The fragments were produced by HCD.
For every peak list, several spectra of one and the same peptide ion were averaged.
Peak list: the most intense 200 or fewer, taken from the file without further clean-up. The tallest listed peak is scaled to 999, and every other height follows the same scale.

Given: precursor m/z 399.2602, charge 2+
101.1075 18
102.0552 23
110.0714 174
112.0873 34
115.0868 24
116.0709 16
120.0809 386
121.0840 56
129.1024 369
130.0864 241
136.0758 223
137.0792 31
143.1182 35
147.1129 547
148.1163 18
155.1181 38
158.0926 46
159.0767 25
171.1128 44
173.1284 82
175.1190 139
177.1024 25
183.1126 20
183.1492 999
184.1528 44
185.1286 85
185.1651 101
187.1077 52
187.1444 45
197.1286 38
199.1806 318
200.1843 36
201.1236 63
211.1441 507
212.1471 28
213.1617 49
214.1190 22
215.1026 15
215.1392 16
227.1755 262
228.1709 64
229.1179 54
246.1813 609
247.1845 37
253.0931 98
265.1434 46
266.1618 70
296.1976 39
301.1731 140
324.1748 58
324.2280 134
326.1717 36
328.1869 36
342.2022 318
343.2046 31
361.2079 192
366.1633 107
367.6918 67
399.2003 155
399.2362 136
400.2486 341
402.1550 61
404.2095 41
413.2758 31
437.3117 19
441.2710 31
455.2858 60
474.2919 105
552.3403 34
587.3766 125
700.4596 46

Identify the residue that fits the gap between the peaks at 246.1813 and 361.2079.
A residue mass of 115.0269, that of aspartate (D), matches the observed gap of 115.0266.

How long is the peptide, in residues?
The peptide is 7 residues long.

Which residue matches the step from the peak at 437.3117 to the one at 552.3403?
A residue mass of 115.0269, that of aspartate (D), matches the observed gap of 115.0286.

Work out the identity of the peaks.
y1 +K	147.1129
y2 +V	246.1813
y3 +D	361.2079
y4 +I	474.2919
y5 +I	587.3766
y6 +I	700.4596
b2 +PI	211.1441
b3 +I	324.2280
b4 +I	437.3117
b5 +D	552.3403
y1-H2O	129.1024
y1-NH3	130.0864
y2-H2O	228.1709
a2	183.1492
internal-DV-CO	187.1077
internal-II-CO	199.1806
internal-ID-CO	201.1236
internal-DV	215.1026
internal-II	227.1755
internal-ID	229.1179
internal-IDV	328.1869
internal-IID	342.2022
internal-IIDV	441.2710
internal-IIID	455.2858
imm K	101.1075
y1 isotope	148.1163
a2 isotope	184.1528
internal-II-CO isotope	200.1843
b2 isotope	212.1471
y2 isotope	247.1845
internal-IID isotope	343.2046

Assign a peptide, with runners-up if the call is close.
PIIIDVK - very high, 99%

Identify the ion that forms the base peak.
Peak at m/z 183.1492, assigned a2: the first 2 residues (PI), charge 1+, minus CO.